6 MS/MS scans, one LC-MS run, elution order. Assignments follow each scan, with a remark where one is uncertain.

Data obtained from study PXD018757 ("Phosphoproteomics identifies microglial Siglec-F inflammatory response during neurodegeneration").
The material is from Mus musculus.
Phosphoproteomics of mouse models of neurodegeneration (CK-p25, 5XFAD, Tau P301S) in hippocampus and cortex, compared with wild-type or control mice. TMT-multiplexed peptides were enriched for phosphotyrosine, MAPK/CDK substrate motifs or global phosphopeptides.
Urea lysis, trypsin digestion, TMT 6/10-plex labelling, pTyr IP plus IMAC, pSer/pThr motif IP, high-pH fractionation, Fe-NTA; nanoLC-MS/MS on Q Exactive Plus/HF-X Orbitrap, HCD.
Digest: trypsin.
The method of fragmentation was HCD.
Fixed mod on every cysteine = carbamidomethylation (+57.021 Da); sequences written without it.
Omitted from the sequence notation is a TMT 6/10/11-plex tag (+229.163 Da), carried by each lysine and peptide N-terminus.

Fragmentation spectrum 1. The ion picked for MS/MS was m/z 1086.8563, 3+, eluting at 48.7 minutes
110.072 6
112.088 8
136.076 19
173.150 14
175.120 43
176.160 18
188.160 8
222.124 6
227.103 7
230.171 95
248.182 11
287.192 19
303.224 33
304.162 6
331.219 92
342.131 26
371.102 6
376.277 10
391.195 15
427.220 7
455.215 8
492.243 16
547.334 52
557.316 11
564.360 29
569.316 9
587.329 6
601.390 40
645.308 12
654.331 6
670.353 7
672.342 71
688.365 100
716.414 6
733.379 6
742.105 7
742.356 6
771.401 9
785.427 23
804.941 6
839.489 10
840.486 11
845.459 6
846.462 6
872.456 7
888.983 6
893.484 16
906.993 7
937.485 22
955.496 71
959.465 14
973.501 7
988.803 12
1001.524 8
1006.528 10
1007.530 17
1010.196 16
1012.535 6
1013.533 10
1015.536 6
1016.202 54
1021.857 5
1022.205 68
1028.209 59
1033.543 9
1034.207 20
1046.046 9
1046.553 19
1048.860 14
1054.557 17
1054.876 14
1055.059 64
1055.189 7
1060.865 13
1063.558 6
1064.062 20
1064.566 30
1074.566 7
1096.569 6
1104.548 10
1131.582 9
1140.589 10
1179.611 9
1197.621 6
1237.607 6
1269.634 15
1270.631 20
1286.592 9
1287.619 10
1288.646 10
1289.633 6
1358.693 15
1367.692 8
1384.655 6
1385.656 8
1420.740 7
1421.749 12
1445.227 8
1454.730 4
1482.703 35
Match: TPEDIST(ph)PPEGTKPCLQT(ph)PVTSER (0.90)
Error: +4.2 ppm
Backbone bonds with an ion: 10 of 23
Protein: Ankyrin-2 (Ank2, Q8C8R3)
Protein positions: 3739-3762
Fragment annotation: y_6 688.365 | cleaved tag 230.171 | b_1 331.219 | b_7-98 955.496 | b_4 672.342 | y_1 175.120 | a_1 303.224 | internal-PED 342.131 | b_5 785.427 | y_11-98 iso1 1270.631 | y_17-98^2 1054.557 | y_4 492.243 | y_11-98 1269.634 | y_3 391.195 | b_3 557.316 | internal-PPEGTK iso1 840.486 | internal-PPEGTK 839.489 | y_7-98 771.401 | imm R-17 112.088 | internal-PEDI 455.215 | b_6 872.456 | y_6-18 670.353 | b_4-18 654.331 | y_2 304.162

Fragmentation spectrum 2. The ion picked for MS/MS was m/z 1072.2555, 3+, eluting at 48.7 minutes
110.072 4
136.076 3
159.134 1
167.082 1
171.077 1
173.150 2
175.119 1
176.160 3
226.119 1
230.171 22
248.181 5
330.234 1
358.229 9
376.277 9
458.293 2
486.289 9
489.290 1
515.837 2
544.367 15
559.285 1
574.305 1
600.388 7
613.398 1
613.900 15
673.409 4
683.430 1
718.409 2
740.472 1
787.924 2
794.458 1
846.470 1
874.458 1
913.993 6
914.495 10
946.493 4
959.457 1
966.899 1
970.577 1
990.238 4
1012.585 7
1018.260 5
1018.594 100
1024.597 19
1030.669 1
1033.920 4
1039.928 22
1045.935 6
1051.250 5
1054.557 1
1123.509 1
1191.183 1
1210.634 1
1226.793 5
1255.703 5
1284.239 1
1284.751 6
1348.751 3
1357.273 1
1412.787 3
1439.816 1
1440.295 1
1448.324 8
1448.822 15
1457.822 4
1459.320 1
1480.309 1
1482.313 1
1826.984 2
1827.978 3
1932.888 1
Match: QQPYQM(ox)RPSLYALS(ph)PVKEPAK (0.90)
Error: +6.7 ppm
Backbone bonds with an ion: 8 of 20
Protein: Synaptopodin (Synpo, Q8CC35)
Protein positions: 792-812
Fragment annotation: cleaved tag 230.171 | y_7^2 613.900 | y_3 544.367 | b_1 358.229 | b_2 486.289 | y_1 376.277 | y_7 1226.793 | y_4 673.409 | imm Y 136.076 | y_5^2 515.837 | a_2 458.293 | a_1 330.234 | y_5 1030.669 | b_5 874.458 | y_10-98^2 740.472 | a_5 846.470 | internal-PVKE 683.430

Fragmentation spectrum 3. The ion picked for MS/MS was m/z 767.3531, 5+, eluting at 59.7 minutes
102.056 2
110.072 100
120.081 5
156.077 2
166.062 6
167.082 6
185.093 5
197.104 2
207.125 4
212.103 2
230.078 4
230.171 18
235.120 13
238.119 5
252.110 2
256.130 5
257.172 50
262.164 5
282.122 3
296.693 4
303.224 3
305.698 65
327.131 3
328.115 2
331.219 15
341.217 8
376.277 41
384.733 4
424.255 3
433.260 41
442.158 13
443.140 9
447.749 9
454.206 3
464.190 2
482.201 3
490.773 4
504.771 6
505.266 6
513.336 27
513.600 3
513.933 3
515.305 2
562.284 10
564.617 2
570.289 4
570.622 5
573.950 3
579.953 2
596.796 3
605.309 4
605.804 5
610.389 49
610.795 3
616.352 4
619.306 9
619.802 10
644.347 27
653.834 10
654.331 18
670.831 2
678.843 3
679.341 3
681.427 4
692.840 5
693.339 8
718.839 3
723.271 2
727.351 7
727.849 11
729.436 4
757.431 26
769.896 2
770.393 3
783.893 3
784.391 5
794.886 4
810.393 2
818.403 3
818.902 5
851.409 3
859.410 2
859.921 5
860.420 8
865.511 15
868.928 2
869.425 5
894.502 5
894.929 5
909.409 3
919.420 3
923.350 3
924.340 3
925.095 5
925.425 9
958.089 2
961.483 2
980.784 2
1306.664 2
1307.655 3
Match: TPSELHNDNFS(ph)LSTIAEGS(ph)HPNDDPSAPHK (0.40); or TPSELHNDNFS(ph)LST(ph)IAEGSHPNDDPSAPHK (0.30); or TPSELHNDNFS(ph)LS(ph)TIAEGSHPNDDPSAPHK (0.30)
The site of the modification is ambiguous.
Protein: Isoform 2 of Chondroitin sulfate proteoglycan 5 (Cspg5, Q71M36-2)
Protein positions: 465-494
Fragment annotation (best match): imm H 110.072 | y_3^2 305.698 | y_2^2 257.172 | y_3 610.389 | y_1 376.277 | y_6^2 433.260 | y_2 513.336 | b_4 644.347 | b_5 757.431 | cleaved tag 230.171 | y_6 865.511 | b_1 331.219 | internal-HP 235.120 | internal-PNDD 442.158 | b_11-98^2 iso1 727.849 | y_10^2 653.834 | b_8^2 562.284 | b_6^2 447.749 | b_9^2 619.306 | b_10^2 iso1 693.339 | y_4^2 341.217 | b_11-98^2 727.351 | internal-PS-18 167.082 | b_7^2 504.771 | internal-PSA-18 238.119 | b_12-98^2 iso1 784.391 | b_10^2 692.840 | internal-PS 185.093 | imm F 120.081 | internal-PSA 256.130 | y_7^2 490.773 | internal-HP-28 207.125 | a_5 729.436 | y_4 681.427 | y_9^2 605.309 | internal-ND 230.078 | a_4 616.352 | y_5^2 384.733 | b_12-98^2 783.893 | y_6-18^2 424.255 | y_9-17^2 596.796 | a_1 303.224 | internal-PND 327.131 | b_9-17^2 610.795 | b_3 515.305 | y_10 1306.664 | imm E 102.056 | internal-DDP 328.115 | internal-HPND 464.190 | internal-PN 212.103 | internal-HN 252.110

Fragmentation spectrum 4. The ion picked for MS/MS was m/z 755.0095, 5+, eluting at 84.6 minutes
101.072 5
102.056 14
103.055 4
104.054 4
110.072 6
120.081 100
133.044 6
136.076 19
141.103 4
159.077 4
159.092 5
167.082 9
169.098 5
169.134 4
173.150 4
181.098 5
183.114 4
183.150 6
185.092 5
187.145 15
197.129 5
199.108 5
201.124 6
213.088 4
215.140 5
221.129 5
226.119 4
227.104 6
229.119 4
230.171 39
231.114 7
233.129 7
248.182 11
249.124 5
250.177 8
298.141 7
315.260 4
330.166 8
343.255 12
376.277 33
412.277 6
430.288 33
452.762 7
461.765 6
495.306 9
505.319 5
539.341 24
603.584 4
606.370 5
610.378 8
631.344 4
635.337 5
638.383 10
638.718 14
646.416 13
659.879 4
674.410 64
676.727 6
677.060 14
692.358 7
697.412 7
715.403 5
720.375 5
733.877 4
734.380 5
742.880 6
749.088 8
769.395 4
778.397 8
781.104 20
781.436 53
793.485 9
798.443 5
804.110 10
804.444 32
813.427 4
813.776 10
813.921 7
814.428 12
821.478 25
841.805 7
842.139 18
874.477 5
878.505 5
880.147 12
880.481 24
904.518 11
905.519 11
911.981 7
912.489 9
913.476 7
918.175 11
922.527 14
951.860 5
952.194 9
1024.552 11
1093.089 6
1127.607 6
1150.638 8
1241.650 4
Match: LSPFFTLDLS(ph)PTDDKSSKPSSFTEK (0.85); or LSPFFTLDLSPT(ph)DDKSSKPSSFTEK (0.05)
The site of the modification is ambiguous.
Error: +6.2 ppm
Backbone bonds with an ion: 13 of 24
Protein: Rho GTPase-activating protein 32 (Arhgap32, Q811P8)
Protein positions: 862-886
Fragment annotation (best match): imm F 120.081 | b_4 674.410 | y_15^3 iso1 781.436 | cleaved tag 230.171 | y_1 376.277 | b_2 430.288 | b_5 821.478 | y_15^3 781.104 | y_11^3 iso1 638.718 | b_6 922.527 | imm E 102.056 | a_4 646.416 | b_1 343.255 | y_7 1024.552 | b_6-18 iso1 905.519 | b_6-18 904.518 | y_11^3 638.383 | a_5 793.485 | internal-TLD 330.166 | b_8 1150.638 | b_2-18 412.277 | y_12^3 676.727 | y_3 606.370 | y_2 505.319 | a_1 315.260

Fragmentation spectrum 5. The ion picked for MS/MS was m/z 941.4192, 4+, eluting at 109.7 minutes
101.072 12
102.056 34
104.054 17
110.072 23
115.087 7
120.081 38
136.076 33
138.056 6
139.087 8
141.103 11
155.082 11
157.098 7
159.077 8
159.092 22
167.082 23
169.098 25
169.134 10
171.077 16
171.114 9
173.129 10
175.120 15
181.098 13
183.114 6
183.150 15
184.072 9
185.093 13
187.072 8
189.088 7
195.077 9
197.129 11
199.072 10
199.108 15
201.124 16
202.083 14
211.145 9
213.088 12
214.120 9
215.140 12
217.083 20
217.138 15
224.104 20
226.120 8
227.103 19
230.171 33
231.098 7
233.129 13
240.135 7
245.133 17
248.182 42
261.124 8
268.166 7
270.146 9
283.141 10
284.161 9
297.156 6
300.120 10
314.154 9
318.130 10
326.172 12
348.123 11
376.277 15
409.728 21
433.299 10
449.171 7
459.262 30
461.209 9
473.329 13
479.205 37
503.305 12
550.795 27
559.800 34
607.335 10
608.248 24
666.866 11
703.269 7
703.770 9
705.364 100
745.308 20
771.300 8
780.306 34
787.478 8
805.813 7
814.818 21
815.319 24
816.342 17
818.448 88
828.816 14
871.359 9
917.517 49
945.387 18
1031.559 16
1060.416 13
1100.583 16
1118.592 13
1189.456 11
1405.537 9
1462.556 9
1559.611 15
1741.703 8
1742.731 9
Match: SSVSDLVNSLTSEMLMLS(ph)PGSEEDEAHEGCSR (0.99)
Error: +4.4 ppm
Backbone bonds with an ion: 17 of 31
Protein: Synaptotagmin-7 (Syt7, Q9R0N7)
Protein positions: 102-133
Fragment annotation: b_5 705.364 | b_6 818.448 | b_7 917.517 | y_4 479.205 | imm E 102.056 | y_14^2 780.306 | cleaved tag 230.171 | y_5 608.248 | y_15-98^2 iso1 815.319 | imm H 110.072 | y_15-98^2 814.818 | y_6 745.308 | y_8 945.387 | y_7 816.342 | imm M 104.054 | b_9-18 1100.583 | b_8 1031.559 | y_14 1559.611 | y_1 175.120 | y_9 1060.416 | b_9 1118.592 | b_3 503.305 | y_10 1189.456 | internal-SEM 348.123 | internal-TSE 318.130 | internal-TSE-18 300.120 | b_30-17^2 1742.731 | y_12 1405.537 | y_16-98^2 871.359 | y_13 1462.556 | y_12^2 iso1 703.770 | internal-SEML 461.209 | y_14-18^2 771.300 | y_16-98 1741.703 | internal-TSEM 449.171 | y_4-18^2 231.098 | y_12^2 703.269

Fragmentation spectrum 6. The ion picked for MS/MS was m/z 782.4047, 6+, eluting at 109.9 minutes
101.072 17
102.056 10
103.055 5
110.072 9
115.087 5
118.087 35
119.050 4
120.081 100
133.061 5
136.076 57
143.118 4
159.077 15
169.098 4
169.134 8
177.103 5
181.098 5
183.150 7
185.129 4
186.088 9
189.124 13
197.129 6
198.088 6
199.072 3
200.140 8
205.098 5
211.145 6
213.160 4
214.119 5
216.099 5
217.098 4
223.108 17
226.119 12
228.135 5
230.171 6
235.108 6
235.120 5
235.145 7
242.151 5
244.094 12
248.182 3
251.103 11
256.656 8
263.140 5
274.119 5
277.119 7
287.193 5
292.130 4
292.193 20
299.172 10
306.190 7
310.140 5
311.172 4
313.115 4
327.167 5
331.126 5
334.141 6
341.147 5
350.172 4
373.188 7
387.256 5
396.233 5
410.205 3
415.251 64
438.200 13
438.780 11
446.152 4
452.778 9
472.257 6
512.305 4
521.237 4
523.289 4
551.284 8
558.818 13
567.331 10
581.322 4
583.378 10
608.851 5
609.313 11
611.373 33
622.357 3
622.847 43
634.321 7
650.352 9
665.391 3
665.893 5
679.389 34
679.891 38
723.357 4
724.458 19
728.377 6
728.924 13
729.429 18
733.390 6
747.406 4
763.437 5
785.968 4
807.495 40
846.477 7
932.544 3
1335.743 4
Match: GQPVLT(ph)PPDQLVIANIDQSDFEGFSYVNPQFVHPILQSAV (0.60)
Fragment annotation: imm F 120.081 | b_2 415.251 | imm Y 136.076 | b_6-98 807.495 | y_1 118.087 | b_4 611.373 | b_5 724.458 | imm Q 101.072 | y_2 189.124 | internal-PPDQ 438.200 | internal-PQFVH 609.313 | imm E 102.056 | a_4 583.378 | internal-IAN 299.172 | imm H 110.072 | internal-PPDQLV 650.352 | internal-PPDQL 551.284 | internal-PQF 373.188 | internal-PQFV 472.257 | internal-FEG 334.141 | cleaved tag 230.171 | a_2 387.256 | internal-PPD 310.140 | internal-DQS 331.126 | internal-GFS-18 274.119 | b_1 287.193 | internal-PDQ 341.147 | internal-GFS 292.130 | internal-DQSD 446.152 | y_12 1335.743 | b_3 512.305 | internal-VNP 311.172 | internal-DQS-18 313.115 | internal-SYV 350.172